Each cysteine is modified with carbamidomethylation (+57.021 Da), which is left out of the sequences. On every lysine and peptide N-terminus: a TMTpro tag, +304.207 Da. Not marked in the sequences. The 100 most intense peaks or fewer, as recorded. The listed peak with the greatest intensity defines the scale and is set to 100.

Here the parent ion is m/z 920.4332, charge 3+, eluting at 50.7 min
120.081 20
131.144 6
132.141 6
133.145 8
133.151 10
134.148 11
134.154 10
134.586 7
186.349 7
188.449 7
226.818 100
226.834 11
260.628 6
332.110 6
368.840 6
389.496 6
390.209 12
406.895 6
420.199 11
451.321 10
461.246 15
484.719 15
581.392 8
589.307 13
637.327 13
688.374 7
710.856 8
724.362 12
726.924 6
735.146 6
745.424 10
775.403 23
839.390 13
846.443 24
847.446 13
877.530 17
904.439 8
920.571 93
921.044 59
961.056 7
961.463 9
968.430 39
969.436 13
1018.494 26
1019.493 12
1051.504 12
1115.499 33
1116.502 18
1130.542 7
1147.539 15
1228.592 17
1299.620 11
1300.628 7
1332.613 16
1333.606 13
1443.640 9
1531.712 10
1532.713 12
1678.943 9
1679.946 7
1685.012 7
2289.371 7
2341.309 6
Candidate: GM[Oxidation]GASDEFIAQGQEGDASVQAGGTR
Estimated probability: 99%
Molecular formula: C106[13C]7H180N32[15N]2O44S; Theoretical neutral mass: 2758.2789 Da; Bonds covered: 17 of 24; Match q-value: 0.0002; From protein: Uncharacterized protein (Bd3304, Q6MI66); Species: Bdellovibrio bacteriovorus
Explained peaks: 968.430 = b7; 1115.499 = b8; 1018.494 = y11; 846.443 = y9; 775.403 = y8; 120.081 = immonium F; 1116.502 = b8 isotope; 1228.592 = b9; 1332.613 = y14; 1147.539 = y12; 461.246 = y5; 847.446 = y9 isotope; 589.307 = y6; 839.390 = b6; 969.436 = b7 isotope; 1333.606 = y14 isotope; 637.327 = b4; 724.362 = b5; 1532.713 = y16 isotope; 1019.493 = y11 isotope; 390.209 = y4; 1051.504 = b8-CH4SO; 134.148 = reporter ion; 1299.620 = b10; 1531.712 = y16; 134.154 = reporter ion; 133.151 = reporter ion; 1443.640 = y15-NH3; 961.463 = y10; 904.439 = b7-CH4SO; 133.145 = reporter ion; 688.374 = y7; 1300.628 = b10 isotope; 332.110 = int SDE; 131.144 = reporter ion; 132.141 = reporter ion

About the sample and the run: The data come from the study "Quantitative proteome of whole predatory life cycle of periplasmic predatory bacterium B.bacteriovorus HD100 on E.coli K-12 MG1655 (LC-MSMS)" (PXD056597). This one is from Bdellovibrio bacteriovorus HD100. Sample conditions: strain: HD100 and K-12 MG1655; material: cell pellet; genotype: wild type; medium: Ca/HEPES buffer. Peptides were produced with trypsin as the protease. The data come from Orbitrap Fusion Lumos.